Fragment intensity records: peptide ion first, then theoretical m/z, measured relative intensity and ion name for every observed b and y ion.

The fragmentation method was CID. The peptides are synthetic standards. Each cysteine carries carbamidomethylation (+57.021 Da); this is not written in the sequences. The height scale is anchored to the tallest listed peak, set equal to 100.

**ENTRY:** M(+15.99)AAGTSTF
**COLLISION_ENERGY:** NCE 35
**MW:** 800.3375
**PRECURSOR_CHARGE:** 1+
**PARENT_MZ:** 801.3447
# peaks
219.0798=1 = b2, 267.1339=5 = y2, 290.1169=9 = b3, 347.1384=13 = b4, 354.1660=2 = y3
448.1860=38 = b5, 455.2137=1 = y4, 512.2351=20 = y5, 535.2181=21 = b6, 583.2722=100 = y6
636.2657=66 = b7, 654.3093=63 = y7
END

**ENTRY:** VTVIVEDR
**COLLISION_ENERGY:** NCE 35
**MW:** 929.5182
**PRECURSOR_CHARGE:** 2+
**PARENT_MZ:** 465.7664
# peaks
175.1190=20 = y1, 201.1234=36 = b2, 259.6321=2 = y4^2, 290.1459=8 = y2, 300.1918=12 = b3
316.1741=3 = y5^2, 365.7083=33 = y6^2, 413.2758=50 = b4, 416.2322=9 = y7^2, 419.1885=45 = y3
512.3442=17 = b5, 518.2569=100 = y4, 631.3409=94 = y5, 641.3868=5 = b6, 730.4094=95 = y6
756.4138=8 = b7, 831.4570=6 = y7
END

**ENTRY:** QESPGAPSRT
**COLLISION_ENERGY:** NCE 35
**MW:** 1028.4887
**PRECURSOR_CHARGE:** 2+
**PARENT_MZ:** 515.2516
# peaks
258.1085=8 = b2, 343.1850=19 = y7^2, 345.1405=9 = b3, 386.7010=9 = y8^2, 442.1932=1 = b4
455.7225=4 = b9^2, 460.2514=100 = y4, 499.2147=1 = b5, 531.2885=1 = y5, 570.2518=6 = b6
588.3100=2 = y6, 685.3628=19 = y7, 754.3366=1 = b8, 772.3948=15 = y8
END

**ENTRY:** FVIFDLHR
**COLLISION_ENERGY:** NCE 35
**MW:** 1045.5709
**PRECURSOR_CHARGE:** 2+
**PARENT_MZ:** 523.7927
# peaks
175.1190=4 = y1, 247.1441=43 = b2, 312.1779=7 = y2, 344.1823=2 = y5^2, 360.2282=13 = b3
400.7243=82 = y6^2, 425.2619=13 = y3, 450.2585=11 = y7^2, 507.2966=3 = b4, 540.2889=25 = y4
622.3235=5 = b5, 687.3573=75 = y5, 735.4076=2 = b6, 800.4413=100 = y6, 872.4665=9 = b7
END

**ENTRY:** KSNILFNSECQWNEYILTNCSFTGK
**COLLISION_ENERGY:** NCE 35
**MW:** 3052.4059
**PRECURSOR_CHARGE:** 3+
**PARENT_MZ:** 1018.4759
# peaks
305.1819=2 = y3, 407.1816=3 = y7^2, 409.2320=2 = b7^2, 443.2613=8 = b4, 452.2504=11 = y4
457.7055=2 = y8^2, 514.2475=1 = y9^2, 517.2693=2 = b9^2, 539.2824=18 = y5, 556.3453=10 = b5
570.7896=8 = y10^2, 597.2846=4 = b10^2, 652.3212=7 = y11^2, 661.3139=5 = b11^2, 699.3130=20 = y6
703.4138=25 = b6, 754.3536=9 = b12^2, 773.8640=5 = y13^2, 811.3750=5 = b13^2, 813.3560=73 = y7
817.4567=15 = b7, 866.9036=12 = y14^2, 875.8963=39 = b14^2, 904.4887=15 = b8, 914.4036=100 = y8
930.9329=7 = y15^2, 957.4280=66 = b15^2, 1010.9482=2 = y16^2, 1027.4877=57 = y9, 1033.5312=13 = b9
1070.5121=45 = b17^2, 1075.4695=7 = y17^2, 1118.9855=8 = y18^2, 1121.0359=18 = b18^2, 1140.5718=45 = y10
1176.0070=11 = y19^2, 1178.0574=11 = b19^2, 1193.5619=14 = b10, 1249.5413=15 = y20^2, 1258.0726=18 = b20^2
1301.5886=11 = b21^2, 1303.6351=30 = y11, 1306.0833=16 = y21^2, 1321.6205=14 = b11, 1362.6252=2 = y22^2
1375.1229=4 = b22^2, 1419.6467=3 = y23^2, 1425.6467=24 = b23^2, 1432.6777=14 = y12, 1454.1575=9 = b24^2
1463.1627=3 = y24^2, 1507.6998=8 = b12, 1546.7206=7 = y13, 1621.7428=3 = b13, 1732.7999=2 = y14
1750.7854=3 = b14
END

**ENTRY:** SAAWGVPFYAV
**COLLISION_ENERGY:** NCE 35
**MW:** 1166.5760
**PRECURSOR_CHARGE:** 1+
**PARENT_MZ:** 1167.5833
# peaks
352.1867=2 = y3, 572.2827=4 = b6, 596.3079=100 = y5, 669.3355=1 = b7, 695.3763=1 = y6
752.3978=5 = y7, 816.4039=6 = b8, 938.4771=13 = y8, 979.4672=59 = b9, 1009.5142=7 = y9
1050.5044=56 = b10
END

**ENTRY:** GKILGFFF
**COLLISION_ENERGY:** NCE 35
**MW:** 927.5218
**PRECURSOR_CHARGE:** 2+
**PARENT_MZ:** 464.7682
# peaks
166.0863=34 = y1, 186.1237=9 = b2, 299.2078=13 = b3, 313.1547=67 = y2, 382.2287=8 = b7^2
412.2918=100 = b4, 517.2446=77 = y4, 616.3817=53 = b6, 630.3286=14 = y5, 743.4127=13 = y6
763.4501=59 = b7
END

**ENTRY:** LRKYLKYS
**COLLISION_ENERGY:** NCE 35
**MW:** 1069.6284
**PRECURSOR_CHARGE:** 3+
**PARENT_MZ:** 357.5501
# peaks
106.0499=10 = y1, 199.6473=11 = b3^2, 255.6497=4 = y4^2, 269.1132=21 = y2, 270.1924=18 = b2
281.1790=60 = b4^2, 337.1814=57 = y5^2, 337.7210=28 = b5^2, 397.2082=33 = y3, 398.2874=83 = b3
401.7685=76 = b6^2, 479.2794=17 = y7^2, 483.3002=100 = b7^2, 510.2922=47 = y4, 561.3508=6 = b4
673.3555=8 = y5, 674.4348=15 = b5, 802.5298=3 = b6
END

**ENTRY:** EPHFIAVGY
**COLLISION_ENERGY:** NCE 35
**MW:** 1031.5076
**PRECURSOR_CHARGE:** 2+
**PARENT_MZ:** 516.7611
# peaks
182.0812=29 = y1, 239.1026=100 = y2, 338.1711=23 = y3, 397.7134=2 = b7^2, 403.7134=2 = y7^2
409.2082=11 = y4, 426.2242=6 = b8^2, 452.2398=2 = y8^2, 511.2299=7 = b4, 624.3140=11 = b5
669.3607=2 = y6, 695.3511=14 = b6, 794.4196=81 = b7, 851.4410=23 = b8
END

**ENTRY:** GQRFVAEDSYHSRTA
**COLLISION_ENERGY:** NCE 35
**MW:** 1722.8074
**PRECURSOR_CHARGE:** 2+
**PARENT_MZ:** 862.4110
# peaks
342.1884=4 = b3, 434.2358=2 = y4, 489.2568=2 = b4, 571.2947=8 = y5, 588.3253=2 = b5
645.7968=4 = b11^2, 659.3624=3 = b6, 689.3127=4 = b12^2, 734.3580=4 = y6, 767.3633=13 = b13^2
769.8710=8 = y13^2, 788.4050=16 = b7, 817.8871=4 = b14^2, 821.3900=100 = y7, 903.4319=95 = b8
936.4170=16 = y8, 990.4639=3 = b9, 1065.4596=4 = y9, 1136.4967=11 = y10, 1153.5272=4 = b10
1235.5651=4 = y11, 1290.5862=4 = b11, 1377.6182=1 = b12, 1382.6335=10 = y12
END

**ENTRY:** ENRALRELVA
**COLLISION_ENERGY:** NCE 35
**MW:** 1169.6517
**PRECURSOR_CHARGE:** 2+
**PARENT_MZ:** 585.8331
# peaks
370.7117=6 = b6^2, 400.1939=4 = b3, 435.2330=7 = b7^2, 464.2903=1 = y8^2, 471.2310=3 = b4
491.7751=9 = b8^2, 521.3118=100 = y9^2, 541.3093=26 = b9^2, 700.4352=2 = y6, 771.4723=11 = y7
982.5428=1 = b8
END